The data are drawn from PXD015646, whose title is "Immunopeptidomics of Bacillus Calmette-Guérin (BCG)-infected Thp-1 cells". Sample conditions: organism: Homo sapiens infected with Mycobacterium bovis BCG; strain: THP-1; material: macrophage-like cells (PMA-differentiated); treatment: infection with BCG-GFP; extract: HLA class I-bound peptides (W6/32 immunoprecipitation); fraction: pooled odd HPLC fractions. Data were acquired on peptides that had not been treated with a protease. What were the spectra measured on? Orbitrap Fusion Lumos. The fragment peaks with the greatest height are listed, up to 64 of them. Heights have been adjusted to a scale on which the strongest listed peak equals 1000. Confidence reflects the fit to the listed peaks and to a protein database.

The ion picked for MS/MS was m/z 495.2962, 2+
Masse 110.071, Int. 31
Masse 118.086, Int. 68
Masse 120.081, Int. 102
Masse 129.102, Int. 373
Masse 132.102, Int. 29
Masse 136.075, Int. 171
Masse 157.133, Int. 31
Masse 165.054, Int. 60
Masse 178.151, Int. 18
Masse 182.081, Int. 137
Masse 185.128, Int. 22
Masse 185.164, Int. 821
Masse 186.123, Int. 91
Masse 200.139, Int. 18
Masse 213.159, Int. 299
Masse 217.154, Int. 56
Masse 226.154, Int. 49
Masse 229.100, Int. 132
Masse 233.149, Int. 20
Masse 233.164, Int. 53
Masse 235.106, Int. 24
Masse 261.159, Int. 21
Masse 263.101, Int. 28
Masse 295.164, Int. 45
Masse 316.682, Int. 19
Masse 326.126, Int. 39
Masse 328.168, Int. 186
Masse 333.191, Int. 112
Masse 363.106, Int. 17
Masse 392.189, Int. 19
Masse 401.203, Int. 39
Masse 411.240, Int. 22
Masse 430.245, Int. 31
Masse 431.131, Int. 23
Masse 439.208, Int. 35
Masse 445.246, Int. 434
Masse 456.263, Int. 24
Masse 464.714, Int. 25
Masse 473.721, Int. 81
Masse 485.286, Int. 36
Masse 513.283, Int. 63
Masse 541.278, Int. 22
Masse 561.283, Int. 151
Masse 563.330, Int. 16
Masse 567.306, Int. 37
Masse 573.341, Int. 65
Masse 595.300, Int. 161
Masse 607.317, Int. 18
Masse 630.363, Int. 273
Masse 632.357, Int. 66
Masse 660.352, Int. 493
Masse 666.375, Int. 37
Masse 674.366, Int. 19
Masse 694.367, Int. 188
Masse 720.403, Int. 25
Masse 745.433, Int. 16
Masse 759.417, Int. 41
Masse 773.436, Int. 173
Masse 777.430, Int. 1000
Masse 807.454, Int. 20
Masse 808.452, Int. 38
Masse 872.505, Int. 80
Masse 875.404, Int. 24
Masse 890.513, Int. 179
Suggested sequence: VLFGKPMVV [very strong, 99%]
Mods: none; Formula: C48H80N10O10S; Calculated mass: 988.5780 Da; Bonds covered: 7 of 8; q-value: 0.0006; Source protein: RNA-binding region-containing protein 3 (RNPC3, Q96LT9); Protein positions: 490-498; Measured neutral mass: 988.578 Da
Labelled peaks:
m/z 777.430: y7
m/z 185.164: a2
m/z 445.246: y4
m/z 213.159: b2
m/z 630.363: y6
m/z 328.168: int PMV
m/z 890.513: y8
m/z 773.436: b7
m/z 229.100: int PM
m/z 333.191: int FGK
m/z 120.081: immonium F
m/z 186.123: int GK
m/z 872.505: b8
m/z 118.086: y1
m/z 573.341: y5
m/z 217.154: y2
m/z 233.164: int LF-CO
m/z 226.154: int KP
m/z 430.245: int FGKP
m/z 456.263: int KPMV
m/z 261.159: int LF